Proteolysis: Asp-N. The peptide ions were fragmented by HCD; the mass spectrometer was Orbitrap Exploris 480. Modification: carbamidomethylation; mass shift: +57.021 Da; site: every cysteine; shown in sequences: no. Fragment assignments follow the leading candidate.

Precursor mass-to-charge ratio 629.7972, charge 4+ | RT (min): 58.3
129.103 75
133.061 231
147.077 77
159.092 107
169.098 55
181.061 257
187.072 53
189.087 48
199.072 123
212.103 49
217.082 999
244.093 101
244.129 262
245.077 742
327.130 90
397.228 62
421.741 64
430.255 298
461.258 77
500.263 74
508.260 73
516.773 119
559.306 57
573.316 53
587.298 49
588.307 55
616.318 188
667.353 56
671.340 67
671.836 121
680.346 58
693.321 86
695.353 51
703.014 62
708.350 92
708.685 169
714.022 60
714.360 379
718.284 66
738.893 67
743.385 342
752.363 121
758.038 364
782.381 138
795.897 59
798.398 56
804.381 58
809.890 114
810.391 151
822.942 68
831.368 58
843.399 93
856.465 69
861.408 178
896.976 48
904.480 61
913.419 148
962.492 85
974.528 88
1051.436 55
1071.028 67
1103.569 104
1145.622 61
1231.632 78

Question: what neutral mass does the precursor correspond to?
That works out to 2515.160 Da: (m/z − 1.00728) × 4.

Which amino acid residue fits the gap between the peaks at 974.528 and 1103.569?
The gap amounts to 129.041; the matching residue is glutamate (E) at residue mass 129.043.

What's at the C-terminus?
Asparagine, i.e. N.

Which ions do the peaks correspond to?
133.061 y1 +N, 430.255 y7^2, 974.528 y8 +D, 1103.569 y9 +E, 1231.632 y11 +GA, 616.318 y11^2, 680.346 y12^2 +Q, 695.353 y18^3, 1071.028 y19^2 +G, 714.360 y19^3, 758.038 y20^3 +M, 245.077 b2 +DE, 718.284 b6, 831.368 b7 +L, 752.363 b20^3, 244.093 y2-H2O, 421.741 y7-NH3^2, 671.340 y12-H2O^2, 671.836 y12-NH3^2, 217.082 a2, 187.072 int GE, 212.103 int PN, 327.130 int PND

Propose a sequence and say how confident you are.
DEMGERLPNDQGAEDLRIKSEN
How sure: 99%
Also possible: none